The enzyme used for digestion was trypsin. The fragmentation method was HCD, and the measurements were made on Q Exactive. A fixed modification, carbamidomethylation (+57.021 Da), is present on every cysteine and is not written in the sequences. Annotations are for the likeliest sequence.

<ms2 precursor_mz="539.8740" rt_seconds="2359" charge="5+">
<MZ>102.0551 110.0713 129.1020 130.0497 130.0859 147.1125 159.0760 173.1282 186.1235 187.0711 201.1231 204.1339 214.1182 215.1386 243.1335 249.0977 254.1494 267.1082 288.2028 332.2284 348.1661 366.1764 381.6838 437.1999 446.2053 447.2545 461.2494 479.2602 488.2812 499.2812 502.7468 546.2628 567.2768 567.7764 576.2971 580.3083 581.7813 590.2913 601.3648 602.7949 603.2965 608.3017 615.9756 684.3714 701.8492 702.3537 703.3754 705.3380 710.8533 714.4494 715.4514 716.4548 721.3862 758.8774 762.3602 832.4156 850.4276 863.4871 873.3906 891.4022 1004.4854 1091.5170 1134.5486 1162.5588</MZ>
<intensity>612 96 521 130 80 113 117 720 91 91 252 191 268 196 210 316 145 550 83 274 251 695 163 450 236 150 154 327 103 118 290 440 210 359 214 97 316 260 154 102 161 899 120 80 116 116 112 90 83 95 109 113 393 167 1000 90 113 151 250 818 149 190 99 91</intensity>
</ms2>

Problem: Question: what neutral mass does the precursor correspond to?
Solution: Result 2694.334 Da; calc: (m/z − 1.00728) × 5.

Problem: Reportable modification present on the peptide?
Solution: No reportable modification.

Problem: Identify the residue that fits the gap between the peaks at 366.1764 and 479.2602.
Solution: The gap comes to 113.0838. The residue that fits is leucine or isoleucine (L/I), residue mass 113.0841.

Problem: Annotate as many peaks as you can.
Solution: 147.1125 y1 | 204.1339 y2 | 332.2284 y3 | 447.2545 y4 | 576.2971 y5 | 705.3380 y6 | 762.3602 y7 | 381.6838 y7++ | 891.4022 y8 | 446.2053 y8++ | 1004.4854 y9 | 502.7468 y9++ | 1091.5170 y10 | 546.2628 y10++ | 1162.5588 y11 | 581.7813 y11++ | 758.8774 y15++ | 615.9756 y18+++ | 267.1082 b2 | 366.1764 b3 | 479.2602 b4 | 608.3017 b5 | 721.3862 b6 | 850.4276 b7 | 710.8533 b13++ | 129.1020 y1-H2O | 130.0859 y1-NH3 | 186.1235 y2-H2O | 873.3906 y8-H2O | 437.1999 y8-H2O++ | 249.0977 b2-H2O | 348.1661 b3-H2O | 461.2494 b4-H2O | 590.2913 b5-H2O | 703.3754 b6-H2O | 832.4156 b7-H2O | 701.8492 b13-H2O++ | 102.0551 a1 | 580.3083 a5 | 159.0760 AS internal | 173.1282 SL-CO internal | 187.0711 EG internal | 201.1231 SL internal | 215.1386 LE-CO internal | 243.1335 LE internal | 110.0713 imm. H | 702.3537 b13-H2O++ M+1

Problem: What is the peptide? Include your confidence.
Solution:
  EHVLELENSKGPSLASLEGEEDKGK, probability 99%

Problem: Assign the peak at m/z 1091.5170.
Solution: At m/z 1091.5170 the ion is y10, which denotes the last 10 residues (SLEGEEDKGK), charge 1+.

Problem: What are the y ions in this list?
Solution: y1, y2, y3, y4, y5, y6, y7, y8, y9, y10, y11, y15 and y18.